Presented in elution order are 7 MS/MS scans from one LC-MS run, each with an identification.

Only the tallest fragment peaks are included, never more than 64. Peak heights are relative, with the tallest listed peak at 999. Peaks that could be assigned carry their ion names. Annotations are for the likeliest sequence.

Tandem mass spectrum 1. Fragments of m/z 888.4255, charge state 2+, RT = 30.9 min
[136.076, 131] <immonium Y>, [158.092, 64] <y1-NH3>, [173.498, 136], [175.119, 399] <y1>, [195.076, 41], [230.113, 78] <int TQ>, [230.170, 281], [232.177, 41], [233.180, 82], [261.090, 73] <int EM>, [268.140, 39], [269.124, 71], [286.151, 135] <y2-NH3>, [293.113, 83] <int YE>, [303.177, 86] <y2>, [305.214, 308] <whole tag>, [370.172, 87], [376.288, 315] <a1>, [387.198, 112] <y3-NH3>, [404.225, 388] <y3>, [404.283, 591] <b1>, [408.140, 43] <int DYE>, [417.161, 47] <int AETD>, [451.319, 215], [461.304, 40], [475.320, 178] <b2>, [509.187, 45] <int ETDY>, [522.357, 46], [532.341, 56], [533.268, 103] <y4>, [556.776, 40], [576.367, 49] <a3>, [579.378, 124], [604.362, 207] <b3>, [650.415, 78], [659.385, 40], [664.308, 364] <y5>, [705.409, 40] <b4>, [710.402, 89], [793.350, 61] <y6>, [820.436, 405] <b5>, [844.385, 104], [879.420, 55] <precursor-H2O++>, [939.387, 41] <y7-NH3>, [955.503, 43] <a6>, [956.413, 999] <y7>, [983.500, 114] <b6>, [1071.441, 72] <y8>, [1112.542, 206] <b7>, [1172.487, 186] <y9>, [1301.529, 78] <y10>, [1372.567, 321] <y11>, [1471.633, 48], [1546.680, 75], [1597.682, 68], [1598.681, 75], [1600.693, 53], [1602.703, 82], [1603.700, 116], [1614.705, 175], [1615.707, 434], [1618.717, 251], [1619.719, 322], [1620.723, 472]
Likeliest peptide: (tmtpro)-VAETDYEMETQR [0.99]
Measured neutral mass: 1774.836 Da

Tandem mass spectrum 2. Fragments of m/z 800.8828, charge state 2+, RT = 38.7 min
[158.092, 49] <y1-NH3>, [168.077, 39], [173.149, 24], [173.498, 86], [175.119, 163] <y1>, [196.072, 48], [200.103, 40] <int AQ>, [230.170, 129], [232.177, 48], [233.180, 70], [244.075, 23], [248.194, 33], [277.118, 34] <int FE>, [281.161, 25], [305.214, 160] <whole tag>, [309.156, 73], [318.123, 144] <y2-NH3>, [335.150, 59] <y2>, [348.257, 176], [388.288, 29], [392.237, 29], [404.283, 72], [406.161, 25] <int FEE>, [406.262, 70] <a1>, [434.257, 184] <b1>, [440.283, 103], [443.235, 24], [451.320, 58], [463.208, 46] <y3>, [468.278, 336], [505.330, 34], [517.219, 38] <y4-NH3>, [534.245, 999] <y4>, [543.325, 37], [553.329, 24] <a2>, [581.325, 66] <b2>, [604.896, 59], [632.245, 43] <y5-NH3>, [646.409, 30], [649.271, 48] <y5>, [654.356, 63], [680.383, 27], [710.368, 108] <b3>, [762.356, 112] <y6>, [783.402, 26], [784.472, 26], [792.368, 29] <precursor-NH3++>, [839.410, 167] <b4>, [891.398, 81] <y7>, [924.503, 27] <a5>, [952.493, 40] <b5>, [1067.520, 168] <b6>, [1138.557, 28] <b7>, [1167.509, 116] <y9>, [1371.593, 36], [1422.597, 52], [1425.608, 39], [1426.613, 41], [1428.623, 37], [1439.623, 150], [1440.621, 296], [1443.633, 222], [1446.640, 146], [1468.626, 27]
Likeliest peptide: (tmtpro)-EFEELDAQC(cam)R [0.99]
Measured neutral mass: 1599.751 Da

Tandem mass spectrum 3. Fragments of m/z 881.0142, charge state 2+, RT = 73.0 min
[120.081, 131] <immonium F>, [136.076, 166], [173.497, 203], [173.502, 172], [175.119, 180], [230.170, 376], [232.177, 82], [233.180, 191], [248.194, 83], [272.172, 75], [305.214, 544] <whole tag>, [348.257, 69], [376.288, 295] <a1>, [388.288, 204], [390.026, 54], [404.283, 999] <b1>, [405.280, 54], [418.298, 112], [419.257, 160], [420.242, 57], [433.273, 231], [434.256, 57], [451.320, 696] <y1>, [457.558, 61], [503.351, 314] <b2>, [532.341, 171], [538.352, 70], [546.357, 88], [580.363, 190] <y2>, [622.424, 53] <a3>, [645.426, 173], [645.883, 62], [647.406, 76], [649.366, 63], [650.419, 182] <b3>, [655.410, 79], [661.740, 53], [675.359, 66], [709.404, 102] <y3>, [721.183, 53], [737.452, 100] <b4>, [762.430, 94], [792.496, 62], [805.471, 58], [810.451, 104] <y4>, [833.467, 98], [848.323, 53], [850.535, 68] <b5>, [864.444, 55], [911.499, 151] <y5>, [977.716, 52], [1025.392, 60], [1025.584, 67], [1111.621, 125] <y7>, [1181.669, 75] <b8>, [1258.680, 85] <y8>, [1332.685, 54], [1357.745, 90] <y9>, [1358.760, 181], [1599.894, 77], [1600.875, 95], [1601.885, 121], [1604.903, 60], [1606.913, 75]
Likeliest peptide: (tmtpro)-VVFSLTTEEK(tmtpro) [0.99]
Measured neutral mass: 1760.014 Da

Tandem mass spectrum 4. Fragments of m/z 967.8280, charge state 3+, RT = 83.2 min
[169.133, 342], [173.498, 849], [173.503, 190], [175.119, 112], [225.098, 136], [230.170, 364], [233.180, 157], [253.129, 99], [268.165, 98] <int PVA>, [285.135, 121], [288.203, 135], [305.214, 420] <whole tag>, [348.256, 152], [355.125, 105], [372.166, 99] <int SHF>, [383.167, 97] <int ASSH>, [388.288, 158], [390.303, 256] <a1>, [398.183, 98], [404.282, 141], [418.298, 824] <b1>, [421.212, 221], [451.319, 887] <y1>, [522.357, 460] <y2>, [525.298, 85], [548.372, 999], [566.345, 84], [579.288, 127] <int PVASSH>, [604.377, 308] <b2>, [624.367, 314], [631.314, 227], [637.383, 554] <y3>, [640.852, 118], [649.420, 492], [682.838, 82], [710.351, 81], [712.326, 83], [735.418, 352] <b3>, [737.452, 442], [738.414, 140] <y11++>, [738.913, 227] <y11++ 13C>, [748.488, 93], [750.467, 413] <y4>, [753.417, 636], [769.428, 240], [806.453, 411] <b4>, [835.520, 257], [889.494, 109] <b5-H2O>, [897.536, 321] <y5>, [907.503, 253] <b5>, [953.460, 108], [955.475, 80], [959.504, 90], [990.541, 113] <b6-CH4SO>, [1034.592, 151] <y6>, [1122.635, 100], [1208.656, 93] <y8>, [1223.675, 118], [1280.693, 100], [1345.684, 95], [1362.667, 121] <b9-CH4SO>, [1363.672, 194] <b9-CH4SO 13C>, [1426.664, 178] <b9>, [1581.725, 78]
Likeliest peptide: (tmtpro)-LWMATM(ox)QEDPVASSHFIDAK(tmtpro) [0.99]
Measured neutral mass: 2900.462 Da

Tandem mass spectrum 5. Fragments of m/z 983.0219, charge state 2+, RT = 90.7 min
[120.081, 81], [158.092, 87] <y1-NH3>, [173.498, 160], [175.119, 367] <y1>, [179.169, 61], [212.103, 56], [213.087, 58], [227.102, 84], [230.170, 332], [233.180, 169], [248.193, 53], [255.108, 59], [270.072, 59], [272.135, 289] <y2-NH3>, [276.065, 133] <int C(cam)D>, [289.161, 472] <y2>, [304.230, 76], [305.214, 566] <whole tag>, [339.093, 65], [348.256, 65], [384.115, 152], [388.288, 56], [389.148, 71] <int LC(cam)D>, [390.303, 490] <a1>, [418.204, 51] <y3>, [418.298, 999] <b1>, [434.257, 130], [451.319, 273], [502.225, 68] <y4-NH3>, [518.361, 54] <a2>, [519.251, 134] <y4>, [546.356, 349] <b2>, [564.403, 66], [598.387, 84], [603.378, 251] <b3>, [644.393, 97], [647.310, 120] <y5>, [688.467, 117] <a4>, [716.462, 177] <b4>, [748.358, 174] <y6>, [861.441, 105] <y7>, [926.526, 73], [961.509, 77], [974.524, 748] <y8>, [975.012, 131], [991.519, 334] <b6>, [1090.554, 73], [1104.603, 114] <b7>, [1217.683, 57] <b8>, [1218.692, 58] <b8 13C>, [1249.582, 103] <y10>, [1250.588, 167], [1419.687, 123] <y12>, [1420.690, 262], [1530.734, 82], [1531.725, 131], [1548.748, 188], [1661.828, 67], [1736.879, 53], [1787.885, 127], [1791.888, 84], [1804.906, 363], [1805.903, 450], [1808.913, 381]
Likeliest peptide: (tmtpro)-LQGLC(cam)DLLTQTENR [0.99]
Measured neutral mass: 1964.029 Da

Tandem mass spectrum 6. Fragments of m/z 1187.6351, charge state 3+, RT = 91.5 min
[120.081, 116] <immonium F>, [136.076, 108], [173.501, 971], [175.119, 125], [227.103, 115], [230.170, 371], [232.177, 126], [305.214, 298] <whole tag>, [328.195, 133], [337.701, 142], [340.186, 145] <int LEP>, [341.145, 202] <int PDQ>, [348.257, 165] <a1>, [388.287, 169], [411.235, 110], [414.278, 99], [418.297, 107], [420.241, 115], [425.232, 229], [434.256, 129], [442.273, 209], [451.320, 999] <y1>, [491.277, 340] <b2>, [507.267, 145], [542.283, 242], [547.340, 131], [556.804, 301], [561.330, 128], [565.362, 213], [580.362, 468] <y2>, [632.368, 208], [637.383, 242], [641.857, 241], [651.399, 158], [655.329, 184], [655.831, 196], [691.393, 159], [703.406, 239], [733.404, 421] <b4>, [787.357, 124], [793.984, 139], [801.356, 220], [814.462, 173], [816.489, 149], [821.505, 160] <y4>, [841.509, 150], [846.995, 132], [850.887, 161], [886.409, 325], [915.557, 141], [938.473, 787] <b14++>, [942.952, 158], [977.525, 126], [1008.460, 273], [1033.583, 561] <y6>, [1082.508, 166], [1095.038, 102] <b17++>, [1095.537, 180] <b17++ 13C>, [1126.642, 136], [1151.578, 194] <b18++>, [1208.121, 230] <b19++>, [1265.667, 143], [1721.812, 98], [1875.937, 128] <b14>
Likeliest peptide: (tmtpro)-ADLEPESFRPNLSDPSELLLPDQIEK(tmtpro) [0.90]
Measured neutral mass: 3559.883 Da
Probably co-isolated: (tmtpro)-GAQAAIVVYDITNEESFSR (2+, m/z 1187.61): 175.119 [y1]; 561.330 [b3]; 632.368 [b4]; 703.406 [b5]; 816.489 [b6]; 915.557 [b7]; 1082.508 [y9]

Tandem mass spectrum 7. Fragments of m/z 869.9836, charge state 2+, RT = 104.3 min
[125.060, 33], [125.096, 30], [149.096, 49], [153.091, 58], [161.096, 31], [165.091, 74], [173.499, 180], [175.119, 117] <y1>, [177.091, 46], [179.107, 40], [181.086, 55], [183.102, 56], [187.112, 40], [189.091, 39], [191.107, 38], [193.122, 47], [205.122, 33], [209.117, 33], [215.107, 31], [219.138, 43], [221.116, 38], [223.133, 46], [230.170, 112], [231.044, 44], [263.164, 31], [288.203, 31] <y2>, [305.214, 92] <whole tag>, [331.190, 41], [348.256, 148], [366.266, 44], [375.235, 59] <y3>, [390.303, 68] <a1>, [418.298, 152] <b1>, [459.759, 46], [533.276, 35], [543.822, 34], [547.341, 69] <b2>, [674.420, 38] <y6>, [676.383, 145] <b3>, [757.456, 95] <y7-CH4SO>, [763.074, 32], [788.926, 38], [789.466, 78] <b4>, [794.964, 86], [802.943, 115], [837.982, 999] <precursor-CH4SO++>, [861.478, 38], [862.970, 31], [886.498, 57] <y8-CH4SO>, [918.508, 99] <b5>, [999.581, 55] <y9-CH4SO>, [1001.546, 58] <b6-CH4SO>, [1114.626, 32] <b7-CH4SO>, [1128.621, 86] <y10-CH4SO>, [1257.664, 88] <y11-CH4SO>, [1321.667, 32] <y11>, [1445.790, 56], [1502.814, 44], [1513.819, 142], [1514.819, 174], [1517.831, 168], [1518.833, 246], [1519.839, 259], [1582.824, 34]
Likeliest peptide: (tmtpro)-LEELEM(ox)LVSSLR [0.99]
Measured neutral mass: 1737.953 Da

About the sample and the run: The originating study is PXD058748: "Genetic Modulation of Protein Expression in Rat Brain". The sample derives from Rattus norvegicus. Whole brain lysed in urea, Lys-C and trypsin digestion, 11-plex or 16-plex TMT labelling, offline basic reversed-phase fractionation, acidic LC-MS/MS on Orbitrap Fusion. Digestion protease: trypsin. Fragmentation was carried out by HCD, with Orbitrap Fusion as the instrument.